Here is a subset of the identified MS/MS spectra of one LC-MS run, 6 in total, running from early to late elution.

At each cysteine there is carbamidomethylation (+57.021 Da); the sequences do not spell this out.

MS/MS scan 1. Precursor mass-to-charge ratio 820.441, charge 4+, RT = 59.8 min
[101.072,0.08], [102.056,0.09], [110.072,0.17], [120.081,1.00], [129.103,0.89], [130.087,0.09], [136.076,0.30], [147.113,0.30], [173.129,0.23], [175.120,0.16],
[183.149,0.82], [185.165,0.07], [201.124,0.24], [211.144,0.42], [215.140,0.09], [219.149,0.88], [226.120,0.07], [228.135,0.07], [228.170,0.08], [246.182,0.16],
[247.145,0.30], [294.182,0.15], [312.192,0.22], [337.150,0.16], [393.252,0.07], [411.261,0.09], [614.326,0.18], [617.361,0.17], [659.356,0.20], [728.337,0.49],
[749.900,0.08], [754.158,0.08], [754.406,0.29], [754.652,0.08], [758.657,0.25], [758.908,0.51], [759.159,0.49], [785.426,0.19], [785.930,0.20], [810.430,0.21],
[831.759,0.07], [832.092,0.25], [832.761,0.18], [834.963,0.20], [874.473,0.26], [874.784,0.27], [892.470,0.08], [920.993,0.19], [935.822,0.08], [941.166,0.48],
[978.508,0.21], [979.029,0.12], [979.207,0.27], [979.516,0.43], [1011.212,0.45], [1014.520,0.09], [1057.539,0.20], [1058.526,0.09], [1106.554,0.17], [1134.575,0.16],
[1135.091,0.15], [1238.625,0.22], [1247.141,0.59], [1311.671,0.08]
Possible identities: {"FVPLTVKPQGPSADGDVGAELTRPLDKNEVK as its M+1 isotope": "probable"}
Theoretical neutral mass: 3276.7354 Da
Fragment matches:
[101.072,0.08] (immonium Q), [102.056,0.09] (immonium E), [110.072,0.17] (?), [120.081,1.00] (immonium F), [129.103,0.89] (y_1-H2O), [130.087,0.09] (y_1-NH3), [136.076,0.30] (?), [147.113,0.30] (y_1), [173.129,0.23] (int(TV-CO)), [175.120,0.16] (?),
[183.149,0.82] (int(PL-CO)), [185.165,0.07] (?), [201.124,0.24] (int(TV)), [211.144,0.42] (int(PL)), [215.140,0.09] (int(LT)), [219.149,0.88] (a_2), [226.120,0.07] (int(PQ)), [228.135,0.07] (int(VGA)), [228.170,0.08] (y_2-H2O), [246.182,0.16] (y_2),
[247.145,0.30] (b_2), [294.182,0.15] (int(PLT-H2O)), [312.192,0.22] (int(PLT)), [337.150,0.16] (?), [393.252,0.07] (b_7²⁺), [411.261,0.09] (int(VPLT)), [614.326,0.18] (y_17³⁺), [617.361,0.17] (y_5), [659.356,0.20] (?), [728.337,0.49] (?),
[749.900,0.08] (?), [754.158,0.08] (?), [754.406,0.29] (?), [754.652,0.08] (?), [758.657,0.25] (y_29⁴⁺), [758.908,0.51] (y_29⁴⁺ M+1), [759.159,0.49] (y_29⁴⁺ M+2), [785.426,0.19] (y_14²⁺), [785.930,0.20] (y_14²⁺ M+1), [810.430,0.21] (?),
[831.759,0.07] (y_24³⁺), [832.092,0.25] (y_24³⁺ M+1), [832.761,0.18] (?), [834.963,0.20] (y_15²⁺), [874.473,0.26] (y_25³⁺), [874.784,0.27] (?), [892.470,0.08] (y_16²⁺), [920.993,0.19] (y_17²⁺), [935.822,0.08] (?), [941.166,0.48] (y_27³⁺),
[978.508,0.21] (y_18²⁺), [979.029,0.12] (?), [979.207,0.27] (?), [979.516,0.43] (?), [1011.212,0.45] (y_29³⁺), [1014.520,0.09] (?), [1057.539,0.20] (y_20²⁺), [1058.526,0.09] (?), [1106.554,0.17] (?), [1134.575,0.16] (y_22²⁺),
[1135.091,0.15] (?), [1238.625,0.22] (y_24-NH3²⁺), [1247.141,0.59] (y_24²⁺), [1311.671,0.08] (?)

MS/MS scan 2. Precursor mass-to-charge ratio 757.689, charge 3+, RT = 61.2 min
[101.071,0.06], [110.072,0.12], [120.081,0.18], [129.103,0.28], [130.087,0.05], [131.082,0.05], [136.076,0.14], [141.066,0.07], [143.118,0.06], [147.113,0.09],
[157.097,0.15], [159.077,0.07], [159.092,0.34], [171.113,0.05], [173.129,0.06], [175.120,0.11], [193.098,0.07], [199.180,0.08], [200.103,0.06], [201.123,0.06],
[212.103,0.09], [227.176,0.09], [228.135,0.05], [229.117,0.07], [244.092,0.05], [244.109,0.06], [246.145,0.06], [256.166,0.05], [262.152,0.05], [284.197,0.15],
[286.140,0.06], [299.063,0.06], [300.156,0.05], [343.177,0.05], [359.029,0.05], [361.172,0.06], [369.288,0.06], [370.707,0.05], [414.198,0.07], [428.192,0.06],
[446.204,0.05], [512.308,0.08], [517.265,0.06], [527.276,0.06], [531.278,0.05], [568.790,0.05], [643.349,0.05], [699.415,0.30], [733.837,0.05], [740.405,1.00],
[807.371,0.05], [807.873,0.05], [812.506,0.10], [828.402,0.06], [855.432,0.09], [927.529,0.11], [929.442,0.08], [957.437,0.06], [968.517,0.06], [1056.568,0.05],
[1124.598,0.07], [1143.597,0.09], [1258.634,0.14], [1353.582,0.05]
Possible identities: {"GTAQGELFLDDGHTFNYQTR as its M+1 isotope": "probable"}
Theoretical neutral mass: 2269.0400 Da
Fragment matches:
[101.071,0.06] (immonium Q), [110.072,0.12] (immonium H), [120.081,0.18] (immonium F), [129.103,0.28] (?), [130.087,0.05] (?), [131.082,0.05] (a_2), [136.076,0.14] (immonium Y), [141.066,0.07] (b_2-H2O), [143.118,0.06] (?), [147.113,0.09] (?),
[157.097,0.15] (?), [159.077,0.07] (b_2), [159.092,0.34] (?), [171.113,0.05] (?), [173.129,0.06] (?), [175.120,0.11] (y_1), [193.098,0.07] (?), [199.180,0.08] (?), [200.103,0.06] (?), [201.123,0.06] (?),
[212.103,0.09] (b_3-H2O), [227.176,0.09] (?), [228.135,0.05] (?), [229.117,0.07] (?), [244.092,0.05] (?), [244.109,0.06] (?), [246.145,0.06] (?), [256.166,0.05] (?), [262.152,0.05] (?), [284.197,0.15] (?),
[286.140,0.06] (?), [299.063,0.06] (?), [300.156,0.05] (?), [343.177,0.05] (?), [359.029,0.05] (?), [361.172,0.06] (?), [369.288,0.06] (?), [370.707,0.05] (?), [414.198,0.07] (?), [428.192,0.06] (?),
[446.204,0.05] (?), [512.308,0.08] (?), [517.265,0.06] (?), [527.276,0.06] (?), [531.278,0.05] (?), [568.790,0.05] (?), [643.349,0.05] (?), [699.415,0.30] (?), [733.837,0.05] (y_12²⁺), [740.405,1.00] (?),
[807.371,0.05] (y_13²⁺), [807.873,0.05] (y_13²⁺ M+1), [812.506,0.10] (?), [828.402,0.06] (y_6), [855.432,0.09] (?), [927.529,0.11] (?), [929.442,0.08] (y_7), [957.437,0.06] (?), [968.517,0.06] (?), [1056.568,0.05] (?),
[1124.598,0.07] (?), [1143.597,0.09] (?), [1258.634,0.14] (?), [1353.582,0.05] (y_11)

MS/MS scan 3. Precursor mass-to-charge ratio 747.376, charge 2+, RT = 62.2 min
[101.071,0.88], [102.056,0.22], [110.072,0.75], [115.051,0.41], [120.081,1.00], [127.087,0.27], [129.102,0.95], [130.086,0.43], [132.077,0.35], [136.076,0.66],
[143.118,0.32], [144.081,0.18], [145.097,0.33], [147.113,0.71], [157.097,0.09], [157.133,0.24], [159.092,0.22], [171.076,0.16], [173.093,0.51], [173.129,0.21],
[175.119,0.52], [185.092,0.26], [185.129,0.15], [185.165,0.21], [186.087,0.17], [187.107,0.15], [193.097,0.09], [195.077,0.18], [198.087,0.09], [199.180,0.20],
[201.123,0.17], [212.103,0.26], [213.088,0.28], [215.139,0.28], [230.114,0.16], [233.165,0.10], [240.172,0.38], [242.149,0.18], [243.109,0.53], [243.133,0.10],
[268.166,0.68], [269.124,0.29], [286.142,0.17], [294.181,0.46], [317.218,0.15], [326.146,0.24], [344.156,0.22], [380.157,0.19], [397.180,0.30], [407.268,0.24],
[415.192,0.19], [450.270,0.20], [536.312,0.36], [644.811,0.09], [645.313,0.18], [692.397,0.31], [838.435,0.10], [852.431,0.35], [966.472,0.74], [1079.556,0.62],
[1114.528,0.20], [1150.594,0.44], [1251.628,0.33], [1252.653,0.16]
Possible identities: {"GGQTALNCGVELFK": "confident"}
Theoretical neutral mass: 1492.7344 Da
Fragment matches:
[101.071,0.88] (immonium Q), [102.056,0.22] (immonium E), [110.072,0.75] (?), [115.051,0.41] (b_2), [120.081,1.00] (immonium F), [127.087,0.27] (?), [129.102,0.95] (y_1-H2O), [130.086,0.43] (y_1-NH3), [132.077,0.35] (?), [136.076,0.66] (?),
[143.118,0.32] (?), [144.081,0.18] (?), [145.097,0.33] (?), [147.113,0.71] (y_1), [157.097,0.09] (?), [157.133,0.24] (?), [159.092,0.22] (?), [171.076,0.16] (?), [173.093,0.51] (?), [173.129,0.21] (?),
[175.119,0.52] (?), [185.092,0.26] (?), [185.129,0.15] (?), [185.165,0.21] (?), [186.087,0.17] (?), [187.107,0.15] (?), [193.097,0.09] (?), [195.077,0.18] (?), [198.087,0.09] (?), [199.180,0.20] (?),
[201.123,0.17] (?), [212.103,0.26] (?), [213.088,0.28] (?), [215.139,0.28] (?), [230.114,0.16] (?), [233.165,0.10] (?), [240.172,0.38] (?), [242.149,0.18] (?), [243.109,0.53] (b_3), [243.133,0.10] (?),
[268.166,0.68] (?), [269.124,0.29] (?), [286.142,0.17] (int(GVE)), [294.181,0.46] (y_2), [317.218,0.15] (?), [326.146,0.24] (b_4-H2O), [344.156,0.22] (b_4), [380.157,0.19] (?), [397.180,0.30] (b_5-H2O), [407.268,0.24] (y_3),
[415.192,0.19] (b_5), [450.270,0.20] (?), [536.312,0.36] (y_4), [644.811,0.09] (?), [645.313,0.18] (?), [692.397,0.31] (y_6), [838.435,0.10] (?), [852.431,0.35] (y_7), [966.472,0.74] (y_8), [1079.556,0.62] (y_9),
[1114.528,0.20] (?), [1150.594,0.44] (y_10), [1251.628,0.33] (?), [1252.653,0.16] (?)

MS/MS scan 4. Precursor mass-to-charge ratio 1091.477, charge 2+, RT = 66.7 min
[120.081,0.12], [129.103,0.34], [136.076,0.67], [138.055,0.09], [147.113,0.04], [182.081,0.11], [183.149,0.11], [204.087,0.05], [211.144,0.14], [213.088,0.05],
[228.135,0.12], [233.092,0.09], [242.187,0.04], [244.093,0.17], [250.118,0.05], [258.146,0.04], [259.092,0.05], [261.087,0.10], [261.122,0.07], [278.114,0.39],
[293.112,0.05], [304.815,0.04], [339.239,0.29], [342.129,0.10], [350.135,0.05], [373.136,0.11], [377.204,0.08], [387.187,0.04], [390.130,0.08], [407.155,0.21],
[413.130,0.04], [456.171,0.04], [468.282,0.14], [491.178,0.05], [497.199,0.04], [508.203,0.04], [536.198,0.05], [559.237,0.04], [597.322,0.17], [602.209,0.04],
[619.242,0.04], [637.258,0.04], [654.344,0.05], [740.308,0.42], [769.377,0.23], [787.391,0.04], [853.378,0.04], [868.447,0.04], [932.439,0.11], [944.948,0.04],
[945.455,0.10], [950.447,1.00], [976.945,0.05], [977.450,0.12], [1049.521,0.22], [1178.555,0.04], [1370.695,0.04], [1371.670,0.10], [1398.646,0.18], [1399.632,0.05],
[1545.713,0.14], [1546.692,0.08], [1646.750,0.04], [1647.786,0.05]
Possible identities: {"YNEETFGYEVPIKEEGDY": "confident"}
Theoretical neutral mass: 2180.9426 Da
Fragment matches:
[120.081,0.12] (immonium F), [129.103,0.34] (?), [136.076,0.67] (immonium Y), [138.055,0.09] (?), [147.113,0.04] (?), [182.081,0.11] (y_1), [183.149,0.11] (int(PI-CO)), [204.087,0.05] (?), [211.144,0.14] (int(PI)), [213.088,0.05] (?),
[228.135,0.12] (?), [233.092,0.09] (?), [242.187,0.04] (int(IK)), [244.093,0.17] (int(NE)), [250.118,0.05] (a_2), [258.146,0.04] (int(KE)), [259.092,0.05] (int(EE)), [261.087,0.10] (b_2-NH3), [261.122,0.07] (?), [278.114,0.39] (b_2),
[293.112,0.05] (int(YE)), [304.815,0.04] (?), [339.239,0.29] (int(PIK)), [342.129,0.10] (?), [350.135,0.05] (int(GYE)), [373.136,0.11] (int(NEE)), [377.204,0.08] (?), [387.187,0.04] (int(KEE)), [390.130,0.08] (b_3-NH3), [407.155,0.21] (b_3),
[413.130,0.04] (?), [456.171,0.04] (?), [468.282,0.14] (int(PIKE)), [491.178,0.05] (?), [497.199,0.04] (?), [508.203,0.04] (a_4), [536.198,0.05] (b_4), [559.237,0.04] (?), [597.322,0.17] (int(PIKEE)), [602.209,0.04] (?),
[619.242,0.04] (b_5-H2O), [637.258,0.04] (?), [654.344,0.05] (int(PIKEEG)), [740.308,0.42] (y_6), [769.377,0.23] (?), [787.391,0.04] (?), [853.378,0.04] (?), [868.447,0.04] (?), [932.439,0.11] (y_8-H2O), [944.948,0.04] (?),
[945.455,0.10] (?), [950.447,1.00] (y_8), [976.945,0.05] (?), [977.450,0.12] (?), [1049.521,0.22] (y_9), [1178.555,0.04] (y_10), [1370.695,0.04] (?), [1371.670,0.10] (?), [1398.646,0.18] (y_12), [1399.632,0.05] (?),
[1545.713,0.14] (y_13), [1546.692,0.08] (?), [1646.750,0.04] (y_14), [1647.786,0.05] (?)

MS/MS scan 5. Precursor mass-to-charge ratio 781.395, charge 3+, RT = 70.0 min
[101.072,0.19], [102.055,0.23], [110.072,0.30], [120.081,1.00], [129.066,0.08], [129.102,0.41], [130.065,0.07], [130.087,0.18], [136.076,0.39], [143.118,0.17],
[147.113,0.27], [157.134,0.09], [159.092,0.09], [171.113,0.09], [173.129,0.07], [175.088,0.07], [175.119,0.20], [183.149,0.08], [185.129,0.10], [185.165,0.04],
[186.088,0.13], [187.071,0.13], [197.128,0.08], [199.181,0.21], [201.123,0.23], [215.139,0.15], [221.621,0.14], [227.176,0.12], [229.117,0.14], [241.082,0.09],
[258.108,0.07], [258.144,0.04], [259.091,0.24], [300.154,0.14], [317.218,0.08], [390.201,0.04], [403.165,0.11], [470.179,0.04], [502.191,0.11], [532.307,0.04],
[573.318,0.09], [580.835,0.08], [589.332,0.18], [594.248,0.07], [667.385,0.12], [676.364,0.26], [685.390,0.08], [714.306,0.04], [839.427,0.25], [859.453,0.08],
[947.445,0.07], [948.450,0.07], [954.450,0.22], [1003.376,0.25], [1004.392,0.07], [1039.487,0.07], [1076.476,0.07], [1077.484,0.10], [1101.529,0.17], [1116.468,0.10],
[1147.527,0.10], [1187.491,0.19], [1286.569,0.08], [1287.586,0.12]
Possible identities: {"ILGSGGLSIGQAGEFDYSGSQAVK as its M+1 isotope": "probable"}
Theoretical neutral mass: 2340.1598 Da
Fragment matches:
[101.072,0.19] (immonium Q), [102.055,0.23] (immonium E), [110.072,0.30] (?), [120.081,1.00] (immonium F), [129.066,0.08] (int(AG)), [129.102,0.41] (y_1-H2O), [130.065,0.07] (?), [130.087,0.18] (y_1-NH3), [136.076,0.39] (immonium Y), [143.118,0.17] (int(LG-CO)),
[147.113,0.27] (y_1), [157.134,0.09] (?), [159.092,0.09] (?), [171.113,0.09] (int(LG)), [173.129,0.07] (int(LS-CO)), [175.088,0.07] (?), [175.119,0.20] (?), [183.149,0.08] (?), [185.129,0.10] (?), [185.165,0.04] (?),
[186.088,0.13] (int(GQ)), [187.071,0.13] (int(GE)), [197.128,0.08] (?), [199.181,0.21] (a_2), [201.123,0.23] (int(LS)), [215.139,0.15] (?), [221.621,0.14] (?), [227.176,0.12] (b_2), [229.117,0.14] (?), [241.082,0.09] (?),
[258.108,0.07] (int(AGE)), [258.144,0.04] (y_5-NH3²⁺), [259.091,0.24] (?), [300.154,0.14] (?), [317.218,0.08] (y_3), [390.201,0.04] (?), [403.165,0.11] (?), [470.179,0.04] (?), [502.191,0.11] (?), [532.307,0.04] (y_5),
[573.318,0.09] (?), [580.835,0.08] (?), [589.332,0.18] (y_6), [594.248,0.07] (?), [667.385,0.12] (b_8-H2O), [676.364,0.26] (y_7), [685.390,0.08] (b_8), [714.306,0.04] (?), [839.427,0.25] (y_8), [859.453,0.08] (?),
[947.445,0.07] (?), [948.450,0.07] (y_19-H2O²⁺), [954.450,0.22] (y_9), [1003.376,0.25] (?), [1004.392,0.07] (?), [1039.487,0.07] (?), [1076.476,0.07] (?), [1077.484,0.10] (?), [1101.529,0.17] (y_10), [1116.468,0.10] (?),
[1147.527,0.10] (?), [1187.491,0.19] (?), [1286.569,0.08] (?), [1287.586,0.12] (y_12)

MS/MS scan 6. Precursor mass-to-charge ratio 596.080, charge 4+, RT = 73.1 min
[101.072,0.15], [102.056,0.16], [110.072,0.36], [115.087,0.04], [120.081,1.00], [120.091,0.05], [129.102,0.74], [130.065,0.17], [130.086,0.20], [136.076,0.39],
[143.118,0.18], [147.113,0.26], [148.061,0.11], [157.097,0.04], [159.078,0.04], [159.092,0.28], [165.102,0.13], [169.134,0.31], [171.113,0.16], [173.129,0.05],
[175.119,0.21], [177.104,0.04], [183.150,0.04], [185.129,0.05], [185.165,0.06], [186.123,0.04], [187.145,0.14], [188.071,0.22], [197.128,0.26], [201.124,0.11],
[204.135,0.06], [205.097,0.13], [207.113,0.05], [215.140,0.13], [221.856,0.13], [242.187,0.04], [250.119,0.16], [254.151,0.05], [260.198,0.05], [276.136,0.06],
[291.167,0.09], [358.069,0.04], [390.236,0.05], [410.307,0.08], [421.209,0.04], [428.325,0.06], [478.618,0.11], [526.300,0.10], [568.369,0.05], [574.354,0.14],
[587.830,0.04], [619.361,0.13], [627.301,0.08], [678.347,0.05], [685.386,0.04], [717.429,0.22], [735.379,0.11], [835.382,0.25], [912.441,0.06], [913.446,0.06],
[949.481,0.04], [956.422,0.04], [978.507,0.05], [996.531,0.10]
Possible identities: {"VAYKEDEIPVLKDELIHELK": "probable"}
Theoretical neutral mass: 2380.2890 Da
Fragment matches:
[101.072,0.15] (?), [102.056,0.16] (immonium E), [110.072,0.36] (immonium H), [115.087,0.04] (?), [120.081,1.00] (?), [120.091,0.05] (?), [129.102,0.74] (y_1-H2O), [130.065,0.17] (?), [130.086,0.20] (y_1-NH3), [136.076,0.39] (immonium Y),
[143.118,0.18] (a_2), [147.113,0.26] (y_1), [148.061,0.11] (?), [157.097,0.04] (?), [159.078,0.04] (?), [159.092,0.28] (?), [165.102,0.13] (?), [169.134,0.31] (?), [171.113,0.16] (b_2), [173.129,0.05] (?),
[175.119,0.21] (?), [177.104,0.04] (?), [183.150,0.04] (?), [185.129,0.05] (?), [185.165,0.06] (?), [186.123,0.04] (?), [187.145,0.14] (?), [188.071,0.22] (?), [197.128,0.26] (?), [201.124,0.11] (?),
[204.135,0.06] (?), [205.097,0.13] (?), [207.113,0.05] (?), [215.140,0.13] (?), [221.856,0.13] (?), [242.187,0.04] (y_2-H2O), [250.119,0.16] (?), [254.151,0.05] (?), [260.198,0.05] (y_2), [276.136,0.06] (?),
[291.167,0.09] (?), [358.069,0.04] (?), [390.236,0.05] (?), [410.307,0.08] (?), [421.209,0.04] (int(YKE)), [428.325,0.06] (?), [478.618,0.11] (y_12³⁺), [526.300,0.10] (y_4), [568.369,0.05] (?), [574.354,0.14] (?),
[587.830,0.04] (?), [619.361,0.13] (y_10²⁺), [627.301,0.08] (?), [678.347,0.05] (?), [685.386,0.04] (?), [717.429,0.22] (y_12²⁺), [735.379,0.11] (?), [835.382,0.25] (b_7), [912.441,0.06] (?), [913.446,0.06] (?),
[949.481,0.04] (?), [956.422,0.04] (?), [978.507,0.05] (?), [996.531,0.10] (y_8)

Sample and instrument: The sample was obtained from Homo sapiens. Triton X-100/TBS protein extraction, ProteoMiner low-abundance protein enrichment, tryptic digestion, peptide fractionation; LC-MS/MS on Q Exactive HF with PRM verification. Sample conditions: material: liver tissue; method: LC-MS/MS, Q Exactive HF. The spectra were recorded with HCD fragmentation.